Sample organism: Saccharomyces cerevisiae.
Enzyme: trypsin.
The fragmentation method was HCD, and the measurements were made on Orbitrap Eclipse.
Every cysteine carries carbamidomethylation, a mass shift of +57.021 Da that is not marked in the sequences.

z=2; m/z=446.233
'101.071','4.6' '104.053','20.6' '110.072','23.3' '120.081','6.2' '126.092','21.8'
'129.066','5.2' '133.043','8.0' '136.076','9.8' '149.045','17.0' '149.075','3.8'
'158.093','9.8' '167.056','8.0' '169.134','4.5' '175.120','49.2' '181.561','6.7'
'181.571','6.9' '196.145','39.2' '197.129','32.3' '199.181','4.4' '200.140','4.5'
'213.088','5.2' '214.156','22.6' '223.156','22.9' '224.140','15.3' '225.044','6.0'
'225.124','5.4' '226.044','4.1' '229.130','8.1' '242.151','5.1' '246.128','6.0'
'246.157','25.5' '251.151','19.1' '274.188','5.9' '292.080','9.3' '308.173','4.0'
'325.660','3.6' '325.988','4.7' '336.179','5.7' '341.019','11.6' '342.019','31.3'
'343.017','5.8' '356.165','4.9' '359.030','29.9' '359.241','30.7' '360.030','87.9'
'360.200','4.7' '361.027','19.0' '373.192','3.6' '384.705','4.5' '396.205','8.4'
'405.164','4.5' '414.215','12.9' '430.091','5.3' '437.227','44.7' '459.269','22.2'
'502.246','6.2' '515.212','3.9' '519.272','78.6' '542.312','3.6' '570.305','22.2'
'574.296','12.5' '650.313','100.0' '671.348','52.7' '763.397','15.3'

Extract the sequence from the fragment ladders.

Since the precursor at m/z 446.233 has charge 2+, its neutral mass is 890.451 Da.

Take water plus a proton (19.018) as the start and read the y series from the C-terminus:
y1 175.120: +156.102 = R
y2 246.157: +71.037 = A
y3 359.241: +113.084 = L/I
y4 519.272: +160.031 = C(+57.02)
y5 650.313: +131.041 = M
y6 763.397: +113.084 = L/I
From the last y ion up to MH+: 128.06 = Q

b series, N-terminal residue first, counted from a proton (1.007):
b2 242.151: +241.144 = a gap, perhaps L/I + Q
b3 373.192: +131.041 = M

With a calculated mass of 890.447 Da, QLMCLAR is the matched peptide. These steps cannot tell L from I.

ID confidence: near certain
Fragment ions: 101.07 is a1, 104.05 is Imm-M, 133.04 is Imm-C(cam), 158.09 is y1-NH3, 175.12 is y1, 214.16 is a2, 224.14 is b2-H2O, 225.12 is b2-NH3, 229.13 is y2-NH3, 242.15 is b2, 246.16 is y2, 292.08 is int MC, 325.66 is y5 2+, 356.17 is b3-NH3, 359.24 is y3, 373.19 is b3, 405.16 is int LMC, 437.23 is parent-H2O 2+, 502.25 is y4-NH3, 515.21 is b4-H2O, 519.27 is y4, 650.31 is y5, 763.40 is y6
Likely interfering peptide: HIYVGPPDVNAR/3 at m/z 446.57, with 251.15 is b2, 360.20 is y3, 414.22 is b3, 459.27 is y4, 570.31 is b5, 574.30 is y5, 671.35 is y6